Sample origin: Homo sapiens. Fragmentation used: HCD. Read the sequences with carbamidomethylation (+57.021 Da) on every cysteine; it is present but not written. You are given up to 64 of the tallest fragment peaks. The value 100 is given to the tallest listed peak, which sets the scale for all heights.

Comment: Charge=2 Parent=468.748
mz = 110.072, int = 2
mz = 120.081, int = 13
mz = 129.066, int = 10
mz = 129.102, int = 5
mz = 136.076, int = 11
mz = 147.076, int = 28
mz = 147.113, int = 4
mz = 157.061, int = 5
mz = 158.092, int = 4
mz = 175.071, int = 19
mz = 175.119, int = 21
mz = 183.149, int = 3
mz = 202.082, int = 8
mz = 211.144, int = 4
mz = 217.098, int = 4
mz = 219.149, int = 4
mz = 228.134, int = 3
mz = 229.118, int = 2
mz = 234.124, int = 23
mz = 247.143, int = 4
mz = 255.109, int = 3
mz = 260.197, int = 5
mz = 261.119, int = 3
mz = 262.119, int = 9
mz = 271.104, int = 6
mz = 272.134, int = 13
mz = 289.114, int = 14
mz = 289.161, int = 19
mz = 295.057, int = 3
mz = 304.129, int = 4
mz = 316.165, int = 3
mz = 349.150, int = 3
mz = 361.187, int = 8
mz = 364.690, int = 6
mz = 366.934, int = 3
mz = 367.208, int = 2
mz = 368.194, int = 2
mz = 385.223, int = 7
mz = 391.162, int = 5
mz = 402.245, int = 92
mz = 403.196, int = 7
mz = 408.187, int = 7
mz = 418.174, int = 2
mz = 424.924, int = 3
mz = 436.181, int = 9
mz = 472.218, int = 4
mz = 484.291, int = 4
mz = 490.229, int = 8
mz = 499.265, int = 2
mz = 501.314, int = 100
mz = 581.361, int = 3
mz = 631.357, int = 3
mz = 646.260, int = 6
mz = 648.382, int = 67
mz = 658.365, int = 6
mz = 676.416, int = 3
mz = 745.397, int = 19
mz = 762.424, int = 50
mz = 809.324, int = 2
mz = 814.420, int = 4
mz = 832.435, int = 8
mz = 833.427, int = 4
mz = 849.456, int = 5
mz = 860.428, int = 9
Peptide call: SSNFVLNR (firm, 99%)
Formula: C40H65N13O13
Theoretical neutral mass: 935.4825 Da
Explained peaks:
| m/z | ion |
|---|---|
| 501.314 | y_4 |
| 402.245 | y_3 |
| 648.382 | y_5 |
| 762.424 | y_6 |
| 147.076 | a_2 |
| 234.124 | int(NF-CO) |
| 175.119 | y_1 |
| 289.161 | y_2 |
| 175.071 | b_2 |
| 745.397 | y_6-NH3 |
| 289.114 | b_3 |
| 272.134 | y_2-NH3 |
| 120.081 | imm F |
| 436.181 | b_4 |
| 262.119 | int(NF) |
| 202.082 | int(SN) |
| 361.187 | int(NFV) |
| 832.435 | y_7-NH3 |
| 408.187 | a_4 |
| 385.223 | y_3-NH3 |
| 271.104 | b_3-H2O |
| 157.061 | b_2-H2O |
| 849.456 | y_7 |
| 484.291 | y_4-NH3 |
| 219.149 | int(FV-CO) |
| 247.143 | int(FV) |
| 158.092 | y_1-NH3 |
| 349.150 | int(SNF) |
| 261.119 | a_3 |
| 228.134 | int(LN) |
| 631.357 | y_5-NH3 |
| 418.174 | b_4-H2O |